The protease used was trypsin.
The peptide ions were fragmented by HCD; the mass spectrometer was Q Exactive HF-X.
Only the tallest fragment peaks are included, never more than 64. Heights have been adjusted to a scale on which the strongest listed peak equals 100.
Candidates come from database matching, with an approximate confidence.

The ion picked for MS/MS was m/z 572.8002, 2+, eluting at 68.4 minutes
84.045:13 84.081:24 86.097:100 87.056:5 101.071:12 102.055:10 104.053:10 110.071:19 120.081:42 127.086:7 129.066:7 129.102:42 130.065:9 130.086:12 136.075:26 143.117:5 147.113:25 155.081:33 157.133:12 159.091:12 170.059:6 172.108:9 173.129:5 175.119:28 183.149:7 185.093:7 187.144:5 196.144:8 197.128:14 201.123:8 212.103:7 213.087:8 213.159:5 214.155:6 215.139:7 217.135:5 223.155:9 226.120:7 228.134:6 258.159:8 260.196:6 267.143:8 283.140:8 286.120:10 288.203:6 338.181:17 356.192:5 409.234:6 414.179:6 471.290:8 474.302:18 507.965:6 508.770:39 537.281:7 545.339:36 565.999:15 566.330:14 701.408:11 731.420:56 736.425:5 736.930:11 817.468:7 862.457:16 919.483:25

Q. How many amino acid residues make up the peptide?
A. 11 residues in total.

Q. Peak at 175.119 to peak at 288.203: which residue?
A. Measured gap 113.084 versus residue mass 113.084: a match to leucine or isoleucine (L/I).

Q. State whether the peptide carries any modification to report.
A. No, there is none to report.

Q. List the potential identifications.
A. AGPGMWASVIR
Conf.: confident, 99%

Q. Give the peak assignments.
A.
mz,ion
86.097,imm. L/I
101.071,a2+
104.053,imm. M
127.086,int(GP-CO)
129.066,b2+
155.081,int(GP)
159.091,imm. W
175.119,y1+
212.103,int(GPG)
213.159,int(VI)
226.120,b3+
283.140,b4+
286.120,int(PGM)
288.203,y2+
414.179,b5+
474.302,y4+
508.770,y9++
537.281,y10++
545.339,y5+
731.420,y6+
862.457,y7+
919.483,y8+

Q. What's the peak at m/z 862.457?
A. The ion y7+ accounts for m/z 862.457: the last 7 residues (MWASVIR), charge 1+.

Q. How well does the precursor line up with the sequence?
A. The deviation from the calculated m/z of 572.8002 is 0.0 ppm.

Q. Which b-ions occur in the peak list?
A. b2, b3, b4 and b5.

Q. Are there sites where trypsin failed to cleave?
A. The peptide contains none.